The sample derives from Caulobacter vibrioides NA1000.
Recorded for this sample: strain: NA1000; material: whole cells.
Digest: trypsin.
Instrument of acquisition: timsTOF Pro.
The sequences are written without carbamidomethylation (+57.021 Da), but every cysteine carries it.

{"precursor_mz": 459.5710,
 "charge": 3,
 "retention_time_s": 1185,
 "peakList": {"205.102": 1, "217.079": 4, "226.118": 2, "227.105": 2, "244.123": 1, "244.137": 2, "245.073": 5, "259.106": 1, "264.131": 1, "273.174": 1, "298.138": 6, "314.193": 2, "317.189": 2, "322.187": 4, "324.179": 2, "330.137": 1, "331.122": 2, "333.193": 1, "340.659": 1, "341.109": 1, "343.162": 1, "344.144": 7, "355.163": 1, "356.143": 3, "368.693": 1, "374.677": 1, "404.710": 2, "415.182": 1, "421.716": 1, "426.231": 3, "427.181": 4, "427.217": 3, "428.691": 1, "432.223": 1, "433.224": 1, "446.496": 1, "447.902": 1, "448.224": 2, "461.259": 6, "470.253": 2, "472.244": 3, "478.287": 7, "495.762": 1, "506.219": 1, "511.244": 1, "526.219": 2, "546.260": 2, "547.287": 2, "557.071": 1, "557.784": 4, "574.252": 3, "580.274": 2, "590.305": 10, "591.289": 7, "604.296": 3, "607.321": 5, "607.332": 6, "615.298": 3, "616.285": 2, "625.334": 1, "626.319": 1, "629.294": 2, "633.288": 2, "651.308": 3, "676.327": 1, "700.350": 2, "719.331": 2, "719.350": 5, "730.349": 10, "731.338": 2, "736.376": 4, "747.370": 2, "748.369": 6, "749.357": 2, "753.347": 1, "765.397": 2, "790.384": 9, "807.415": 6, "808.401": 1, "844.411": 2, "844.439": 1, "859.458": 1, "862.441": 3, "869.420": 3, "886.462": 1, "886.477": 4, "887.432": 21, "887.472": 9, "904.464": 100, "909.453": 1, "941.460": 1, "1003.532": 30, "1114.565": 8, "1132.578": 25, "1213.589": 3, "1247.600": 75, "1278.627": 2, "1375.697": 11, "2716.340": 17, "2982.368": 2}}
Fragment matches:
mz,ion
478.287,y3 +FRR
607.332,y4 +E
736.376,y5 +E
368.693,y5++
807.415,y6 +A
904.464,y7 +P
1003.532,y8 +V
1132.578,y9 +E
1247.600,y10 +D
472.244,b4
314.193,y2-NH3
461.259,y3-NH3
590.305,y4-NH3
719.350,y5-NH3
790.384,y6-NH3
886.462,y7-H2O
887.432,y7-NH3
1114.565,y9-H2O
557.784,y9-H2O++
615.298,y10-H2O++
226.118,b2-H2O
227.105,b2-NH3
355.163,b3-H2O
356.143,b3-NH3
1375.697,p
298.138,PAE internal
344.144,DEV internal
427.181,PAEE internal
574.252,PAEEF internal
730.349,PAEEFR internal
887.472,y7-H2O isotope
Peptide call: KDEVPAEEFRR with an M+1 precursor, probability 90%
Formula: C59H94N18O20 | Monoisotopic mass: 1374.6892 Da